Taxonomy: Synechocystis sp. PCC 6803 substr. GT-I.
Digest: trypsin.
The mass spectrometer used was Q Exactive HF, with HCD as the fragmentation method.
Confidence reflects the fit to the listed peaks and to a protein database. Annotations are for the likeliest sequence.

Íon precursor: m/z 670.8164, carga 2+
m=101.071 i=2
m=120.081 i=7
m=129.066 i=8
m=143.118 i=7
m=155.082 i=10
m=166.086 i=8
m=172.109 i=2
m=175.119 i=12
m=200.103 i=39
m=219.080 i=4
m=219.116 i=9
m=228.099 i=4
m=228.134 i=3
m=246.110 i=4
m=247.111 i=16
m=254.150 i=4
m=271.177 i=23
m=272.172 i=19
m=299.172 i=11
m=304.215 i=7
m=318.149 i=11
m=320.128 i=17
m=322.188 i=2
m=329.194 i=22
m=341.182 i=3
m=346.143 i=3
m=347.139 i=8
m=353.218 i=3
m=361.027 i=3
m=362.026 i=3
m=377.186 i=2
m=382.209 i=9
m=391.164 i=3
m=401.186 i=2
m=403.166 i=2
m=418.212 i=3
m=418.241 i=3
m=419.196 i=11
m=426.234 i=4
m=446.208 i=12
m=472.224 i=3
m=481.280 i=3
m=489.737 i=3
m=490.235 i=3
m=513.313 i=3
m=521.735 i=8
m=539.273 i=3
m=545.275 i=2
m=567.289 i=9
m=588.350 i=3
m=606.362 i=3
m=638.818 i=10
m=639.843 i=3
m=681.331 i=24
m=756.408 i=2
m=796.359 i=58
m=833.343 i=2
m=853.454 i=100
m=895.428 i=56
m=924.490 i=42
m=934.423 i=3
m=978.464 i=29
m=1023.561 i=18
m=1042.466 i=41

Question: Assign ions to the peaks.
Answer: 175.119 (y1 +R); 322.188 (y2 +F); 567.289 (y5 +SSA); 681.331 (y6 +N); 796.359 (y7 +D); 895.428 (y8 +V); 1042.466 (y9 +M[+15.9949]); 521.735 (y9++); 129.066 (b2 +AG); 200.103 (b3 +A); 299.172 (b4 +V); 446.208 (b5 +M[+15.9949]); 545.275 (b6 +V); 978.464 (y9-CH4SO); 489.737 (y9-CH4SO++); 382.209 (b5-CH4SO); 481.280 (b6-CH4SO); 101.071 (a2); 172.109 (a3); 271.177 (a4); 418.212 (a5); 638.818 (precursor-CH4SO++); 228.099 (SSA-H2O internal); 228.134 (GAV internal); 246.110 (SSA internal); 318.149 (AVM[+15.9949] internal); 120.081 (imm F)

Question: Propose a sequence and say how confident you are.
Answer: AGAVM[+15.9949]VDNSSAFR, 99%